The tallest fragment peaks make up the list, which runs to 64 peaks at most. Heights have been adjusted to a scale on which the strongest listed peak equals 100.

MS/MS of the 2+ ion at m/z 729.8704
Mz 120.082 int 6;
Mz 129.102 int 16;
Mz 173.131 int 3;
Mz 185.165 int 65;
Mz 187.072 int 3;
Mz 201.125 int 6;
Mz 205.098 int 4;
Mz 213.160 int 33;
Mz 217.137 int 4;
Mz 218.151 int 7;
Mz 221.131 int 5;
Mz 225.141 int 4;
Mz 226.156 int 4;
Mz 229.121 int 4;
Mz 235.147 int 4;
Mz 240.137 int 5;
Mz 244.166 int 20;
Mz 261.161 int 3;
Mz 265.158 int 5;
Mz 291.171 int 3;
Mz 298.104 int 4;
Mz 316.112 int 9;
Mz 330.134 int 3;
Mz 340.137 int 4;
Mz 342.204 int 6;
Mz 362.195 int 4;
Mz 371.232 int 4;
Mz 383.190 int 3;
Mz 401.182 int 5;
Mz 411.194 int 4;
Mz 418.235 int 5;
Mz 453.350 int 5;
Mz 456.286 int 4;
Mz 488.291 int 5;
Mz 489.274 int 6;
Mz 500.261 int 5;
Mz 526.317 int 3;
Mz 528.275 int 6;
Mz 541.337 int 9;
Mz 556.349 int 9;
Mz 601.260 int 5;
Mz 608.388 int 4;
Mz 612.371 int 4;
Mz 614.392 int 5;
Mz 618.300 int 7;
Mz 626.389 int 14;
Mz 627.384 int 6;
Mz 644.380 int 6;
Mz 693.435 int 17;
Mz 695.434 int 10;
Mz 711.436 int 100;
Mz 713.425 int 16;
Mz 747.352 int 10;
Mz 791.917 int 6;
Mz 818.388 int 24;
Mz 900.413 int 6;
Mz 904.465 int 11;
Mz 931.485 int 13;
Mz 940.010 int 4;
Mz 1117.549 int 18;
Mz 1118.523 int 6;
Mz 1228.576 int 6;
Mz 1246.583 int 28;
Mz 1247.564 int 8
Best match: LVEGEIAEEAAEKA (99%)
Modifications: none; Chemical formula: C62H103N15O25; Monoisotopic mass: 1457.7250 Da; Error: +0.9 ppm; Intensity explained: 41%; Cleavages seen: 9 of 13; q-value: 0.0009; Protein's organism: Homo sapiens; Observed mass: 1457.726 Da
Identified fragments:
Mz 120.082 int 6 assignment ?;
Mz 129.102 int 16 assignment ?;
Mz 173.131 int 3 assignment ?;
Mz 185.165 int 65 assignment a2;
Mz 187.072 int 3 assignment ?;
Mz 201.125 int 6 assignment y2-NH3;
Mz 205.098 int 4 assignment ?;
Mz 213.160 int 33 assignment b2;
Mz 217.137 int 4 assignment ?;
Mz 218.151 int 7 assignment y2;
Mz 221.131 int 5 assignment ?;
Mz 225.141 int 4 assignment ?;
Mz 226.156 int 4 assignment ?;
Mz 229.121 int 4 assignment ?;
Mz 235.147 int 4 assignment ?;
Mz 240.137 int 5 assignment ?;
Mz 244.166 int 20 assignment ?;
Mz 261.161 int 3 assignment ?;
Mz 265.158 int 5 assignment ?;
Mz 291.171 int 3 assignment ?;
Mz 298.104 int 4 assignment internal EGE-H2O;
Mz 316.112 int 9 assignment internal EGE;
Mz 330.134 int 3 assignment internal AEE;
Mz 340.137 int 4 assignment ?;
Mz 342.204 int 6 assignment b3;
Mz 362.195 int 4 assignment ?;
Mz 371.232 int 4 assignment ?;
Mz 383.190 int 3 assignment ?;
Mz 401.182 int 5 assignment y8-NH3++;
Mz 411.194 int 4 assignment ?;
Mz 418.235 int 5 assignment y4;
Mz 453.350 int 5 assignment ?;
Mz 456.286 int 4 assignment ?;
Mz 488.291 int 5 assignment ?;
Mz 489.274 int 6 assignment y5;
Mz 500.261 int 5 assignment ?;
Mz 526.317 int 3 assignment ?;
Mz 528.275 int 6 assignment b5;
Mz 541.337 int 9 assignment ?;
Mz 556.349 int 9 assignment ?;
Mz 601.260 int 5 assignment ?;
Mz 608.388 int 4 assignment ?;
Mz 612.371 int 4 assignment ?;
Mz 614.392 int 5 assignment ?;
Mz 618.300 int 7 assignment y6;
Mz 626.389 int 14 assignment ?;
Mz 627.384 int 6 assignment ?;
Mz 644.380 int 6 assignment ?;
Mz 693.435 int 17 assignment ?;
Mz 695.434 int 10 assignment ?;
Mz 711.436 int 100 assignment ?;
Mz 713.425 int 16 assignment ?;
Mz 747.352 int 10 assignment y7;
Mz 791.917 int 6 assignment ?;
Mz 818.388 int 24 assignment y8;
Mz 900.413 int 6 assignment ?;
Mz 904.465 int 11 assignment ?;
Mz 931.485 int 13 assignment y9;
Mz 940.010 int 4 assignment ?;
Mz 1117.549 int 18 assignment y11;
Mz 1118.523 int 6 assignment ?;
Mz 1228.576 int 6 assignment y12-H2O;
Mz 1246.583 int 28 assignment y12;
Mz 1247.564 int 8 assignment ?

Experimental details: Origin (species): Homo sapiens. Conditions of this sample: material: blood serum; clinical group: healthy; extract: endogenous peptides (below 10 kDa ultrafiltrate, C18 desalted). Keep in mind that nobody digested this sample with a protease before measuring it. Acquisition was done on Q Exactive HF.